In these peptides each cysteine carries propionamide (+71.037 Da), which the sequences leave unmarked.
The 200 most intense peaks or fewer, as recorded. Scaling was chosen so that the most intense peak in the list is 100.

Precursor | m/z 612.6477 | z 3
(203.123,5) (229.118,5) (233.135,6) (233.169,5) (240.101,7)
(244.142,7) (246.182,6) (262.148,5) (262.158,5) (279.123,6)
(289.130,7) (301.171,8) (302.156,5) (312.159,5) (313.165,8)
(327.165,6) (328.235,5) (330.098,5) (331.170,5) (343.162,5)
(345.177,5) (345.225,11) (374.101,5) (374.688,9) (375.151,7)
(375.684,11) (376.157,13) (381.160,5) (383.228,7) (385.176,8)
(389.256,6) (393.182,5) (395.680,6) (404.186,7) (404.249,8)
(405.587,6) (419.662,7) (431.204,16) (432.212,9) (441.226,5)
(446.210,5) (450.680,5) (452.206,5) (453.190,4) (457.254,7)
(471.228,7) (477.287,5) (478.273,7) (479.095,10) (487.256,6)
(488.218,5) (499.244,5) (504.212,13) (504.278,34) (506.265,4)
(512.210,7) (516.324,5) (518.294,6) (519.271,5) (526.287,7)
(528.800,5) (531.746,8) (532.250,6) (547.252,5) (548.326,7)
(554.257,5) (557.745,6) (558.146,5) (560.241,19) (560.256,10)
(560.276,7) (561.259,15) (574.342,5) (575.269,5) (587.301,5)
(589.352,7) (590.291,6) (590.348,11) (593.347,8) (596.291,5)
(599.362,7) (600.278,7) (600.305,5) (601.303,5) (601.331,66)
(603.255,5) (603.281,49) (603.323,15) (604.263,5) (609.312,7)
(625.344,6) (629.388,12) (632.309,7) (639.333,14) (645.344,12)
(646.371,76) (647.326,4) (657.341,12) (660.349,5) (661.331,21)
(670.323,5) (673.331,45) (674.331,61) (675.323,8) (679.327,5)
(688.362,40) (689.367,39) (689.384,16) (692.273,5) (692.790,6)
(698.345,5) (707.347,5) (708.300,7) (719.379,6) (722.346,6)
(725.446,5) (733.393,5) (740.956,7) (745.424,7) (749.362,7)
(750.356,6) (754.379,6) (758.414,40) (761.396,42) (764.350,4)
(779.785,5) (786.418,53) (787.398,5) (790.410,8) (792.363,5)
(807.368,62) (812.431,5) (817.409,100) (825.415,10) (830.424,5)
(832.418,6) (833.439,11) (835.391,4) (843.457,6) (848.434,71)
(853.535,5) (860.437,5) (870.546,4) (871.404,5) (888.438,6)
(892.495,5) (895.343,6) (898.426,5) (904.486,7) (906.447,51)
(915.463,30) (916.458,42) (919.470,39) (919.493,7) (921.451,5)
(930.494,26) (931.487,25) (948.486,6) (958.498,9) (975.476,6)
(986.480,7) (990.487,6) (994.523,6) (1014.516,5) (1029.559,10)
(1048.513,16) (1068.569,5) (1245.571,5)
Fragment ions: 262.148 (y2) | 504.278 (y4) | 601.331 (y5) | 301.171 (y5^2) | 688.362 (y6) | 817.409 (y7) | 930.494 (y8) | 1029.559 (y9) | 376.157 (b3) | 504.212 (b4) | 603.281 (b5) | 750.356 (b6) | 807.368 (b7) | 906.447 (b8) | 244.142 (y2-18) | 487.256 (y4-17) | 1068.569 (y10-18) | 888.438 (b8-18) | 233.135 (a2) | 343.162 (internal-DQV)
Call: M[+15.9949]IDQVFGVLESPELSR
Confidence: 0.99
Formula: C80H130N20O27S | Error: +4.2 ppm | Explained intensity: 26% | Cleavages seen: 11 of 15 | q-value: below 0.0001 | Organism: Homo sapiens | Observed mass: 1834.921 Da

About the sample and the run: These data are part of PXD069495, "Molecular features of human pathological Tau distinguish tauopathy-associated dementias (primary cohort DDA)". Organism(s): Homo sapiens. Proteolysis: trypsin. Instrument of acquisition: timsTOF Pro.